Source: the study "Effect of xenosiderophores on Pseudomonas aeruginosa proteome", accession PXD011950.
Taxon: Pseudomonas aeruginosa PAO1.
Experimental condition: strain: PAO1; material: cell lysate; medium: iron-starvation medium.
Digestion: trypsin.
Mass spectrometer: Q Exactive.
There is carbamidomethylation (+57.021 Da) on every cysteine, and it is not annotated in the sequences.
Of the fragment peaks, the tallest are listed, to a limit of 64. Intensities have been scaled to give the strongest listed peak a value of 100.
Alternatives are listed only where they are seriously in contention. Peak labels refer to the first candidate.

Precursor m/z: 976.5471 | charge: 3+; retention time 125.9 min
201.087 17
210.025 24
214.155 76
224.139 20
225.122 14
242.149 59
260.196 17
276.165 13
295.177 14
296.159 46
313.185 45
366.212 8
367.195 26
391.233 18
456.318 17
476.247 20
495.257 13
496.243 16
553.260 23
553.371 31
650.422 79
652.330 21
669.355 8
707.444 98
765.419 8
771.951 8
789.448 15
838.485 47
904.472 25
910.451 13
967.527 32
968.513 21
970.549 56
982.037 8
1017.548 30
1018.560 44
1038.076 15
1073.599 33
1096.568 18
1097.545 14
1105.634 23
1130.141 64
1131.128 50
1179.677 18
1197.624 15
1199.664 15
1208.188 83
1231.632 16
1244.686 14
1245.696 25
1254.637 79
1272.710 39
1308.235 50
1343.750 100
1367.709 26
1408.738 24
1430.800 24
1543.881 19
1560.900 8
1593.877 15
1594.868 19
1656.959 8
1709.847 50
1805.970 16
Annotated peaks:
internal AE: 201.087
a2: 214.155
b2-H2O: 224.139
b2-NH3: 225.122
b2: 242.149
y2: 260.196
b3-H2O: 295.177
b3-NH3: 296.159
b3: 313.185
b4-H2O: 366.212
b4-NH3: 367.195
internal PPPV: 391.233
y4: 456.318
b5-H2O: 495.257
b5-NH3: 496.243
b6-NH3: 553.260
y5: 553.371
y6: 650.422
b7-NH3: 652.330
b7: 669.355
y7: 707.444
b8-NH3: 765.419
b15-H2O^2: 771.951
y8: 838.485
y9: 967.527
prec-H2O^3: 970.549
y19^2: 1038.076
y20^2: 1073.599
y10: 1096.568
b11-NH3: 1105.634
y21^2: 1130.141
y22^2: 1179.677
y11: 1197.624
y23-NH3^2: 1199.664
y23^2: 1208.188
y12: 1254.637
y24^2: 1272.710
y25^2: 1308.235
y26^2: 1343.750
y13: 1367.709
b14-NH3: 1430.800
b15-NH3: 1543.881
b15: 1560.900
y15: 1593.877
y15 M+1: 1594.868
b16-NH3: 1656.959
y17: 1805.970
Match: QLAAEGVLALRPDILIGTEEMGPPPVLK, 99%
Mods: none
Theoretical neutral mass: 2926.6202 Da
Error: -0.2 ppm
Species: Pseudomonas aeruginosa
Precursor neutral mass: 2926.619 Da
Residues the ladder does not order: Q1-L2, L10-R11, P12-D13, P25-V26, L27-K28